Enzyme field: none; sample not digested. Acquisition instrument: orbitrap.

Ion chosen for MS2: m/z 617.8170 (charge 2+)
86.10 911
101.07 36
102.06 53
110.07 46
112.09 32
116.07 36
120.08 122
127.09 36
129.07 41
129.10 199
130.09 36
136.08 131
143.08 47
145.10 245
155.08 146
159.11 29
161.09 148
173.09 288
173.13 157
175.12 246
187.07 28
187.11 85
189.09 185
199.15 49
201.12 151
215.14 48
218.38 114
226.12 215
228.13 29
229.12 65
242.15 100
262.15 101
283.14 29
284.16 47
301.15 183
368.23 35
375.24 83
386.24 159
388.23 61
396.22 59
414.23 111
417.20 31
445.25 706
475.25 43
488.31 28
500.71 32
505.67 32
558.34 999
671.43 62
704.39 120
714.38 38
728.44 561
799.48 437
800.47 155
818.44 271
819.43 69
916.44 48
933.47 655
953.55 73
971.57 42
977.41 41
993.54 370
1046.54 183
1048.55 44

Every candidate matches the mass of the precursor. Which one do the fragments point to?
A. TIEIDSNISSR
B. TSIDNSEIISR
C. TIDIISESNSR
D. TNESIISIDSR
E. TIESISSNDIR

Selected: B, TSIDNSEIISR.

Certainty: 99%
Fragment ions:
immonium L/I 86.10
immonium E 102.06
immonium R-NH3 112.09
a2 161.09
y1 175.12
b2 189.09
y2 262.15
b3-H2O 284.16
y3 375.24
b4 417.20
y4 488.31
y6 704.39
y7 818.44
y8-NH3 916.44
y8 933.47
y9 1046.54